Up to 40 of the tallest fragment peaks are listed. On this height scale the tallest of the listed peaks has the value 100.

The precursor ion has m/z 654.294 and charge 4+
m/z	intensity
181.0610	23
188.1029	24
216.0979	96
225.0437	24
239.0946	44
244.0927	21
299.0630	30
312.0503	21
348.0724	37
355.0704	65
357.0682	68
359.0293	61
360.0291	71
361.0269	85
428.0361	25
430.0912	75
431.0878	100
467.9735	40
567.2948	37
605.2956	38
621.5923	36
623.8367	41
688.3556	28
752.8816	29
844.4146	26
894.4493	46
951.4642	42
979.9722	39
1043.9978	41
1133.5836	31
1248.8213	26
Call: no confident match

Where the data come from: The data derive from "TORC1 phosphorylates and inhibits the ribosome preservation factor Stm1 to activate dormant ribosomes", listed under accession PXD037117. Organisms in this study: Saccharomyces cerevisiae and Homo sapiens. Sample conditions: extract: phosphopeptides (Fe(III)-IMAC enrichment). The mass spectrometer used for acquisition was Orbitrap Fusion Lumos.